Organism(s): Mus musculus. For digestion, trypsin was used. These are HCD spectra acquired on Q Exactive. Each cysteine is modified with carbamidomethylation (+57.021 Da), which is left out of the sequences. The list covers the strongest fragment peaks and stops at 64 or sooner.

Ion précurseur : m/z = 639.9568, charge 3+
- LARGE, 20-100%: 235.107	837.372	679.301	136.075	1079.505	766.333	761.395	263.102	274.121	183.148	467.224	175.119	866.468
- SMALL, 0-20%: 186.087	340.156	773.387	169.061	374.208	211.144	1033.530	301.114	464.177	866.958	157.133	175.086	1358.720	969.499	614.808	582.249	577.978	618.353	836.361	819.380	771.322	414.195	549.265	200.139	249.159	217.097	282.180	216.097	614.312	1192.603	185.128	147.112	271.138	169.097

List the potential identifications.
DFYGENIK(gg)ASPDYER, 99%

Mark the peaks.
- imm Y, 136.075
- y1, 175.119
- a2, 235.107
- b2, 263.102
- int(GEN), 301.114
- y5 2+, 340.156
- int(GENI), 414.195
- int(YGEN), 464.177
- y3, 467.224
- y4, 582.249
- y5, 679.301
- y6, 766.333
- y13-H2O 2+, 819.380
- y7, 837.372
- y8, 1079.505
- y9, 1192.603

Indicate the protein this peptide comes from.
Aldehyde dehydrogenase family 3 member A2 (Aldh3a2, P47740), residues 267 to 281 (shared; other genes: 2).

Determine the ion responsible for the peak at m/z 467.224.
It is y3 at m/z 467.224: the last 3 residues (YER), charge 1+.

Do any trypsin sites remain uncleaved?
There are none.

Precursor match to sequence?
Expected m/z 639.9586; deviation -2.9 ppm.